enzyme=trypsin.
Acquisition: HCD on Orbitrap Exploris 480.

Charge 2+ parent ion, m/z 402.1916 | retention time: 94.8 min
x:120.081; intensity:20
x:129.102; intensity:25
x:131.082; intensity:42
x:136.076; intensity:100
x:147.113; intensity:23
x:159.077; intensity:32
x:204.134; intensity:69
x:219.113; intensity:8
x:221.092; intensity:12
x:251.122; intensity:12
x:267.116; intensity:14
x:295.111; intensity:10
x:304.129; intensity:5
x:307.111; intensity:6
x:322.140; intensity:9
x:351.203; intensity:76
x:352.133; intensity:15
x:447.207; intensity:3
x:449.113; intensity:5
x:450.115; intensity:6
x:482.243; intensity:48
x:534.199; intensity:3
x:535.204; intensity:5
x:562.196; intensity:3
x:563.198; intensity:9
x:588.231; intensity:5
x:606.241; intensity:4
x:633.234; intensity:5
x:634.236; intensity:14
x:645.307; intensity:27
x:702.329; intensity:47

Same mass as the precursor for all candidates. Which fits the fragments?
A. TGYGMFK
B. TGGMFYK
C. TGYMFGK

Answer: C
Matched b and y ions by option: 6 for A, 4 for B and 8 for C.

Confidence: 0.99
Marked peaks: 120.081: Imm-F | 129.102: y1-H2O | 131.082: a2 | 136.076: Imm-Y | 147.113: y1 | 159.077: b2 | 204.134: y2 | 221.092: GY internal | 267.116: YM-CO internal | 295.111: YM internal | 304.129: b3-H2O | 322.140: b3 | 351.203: y3 | 352.133: GYM internal | 482.243: y4 | 645.307: y5 | 702.329: y6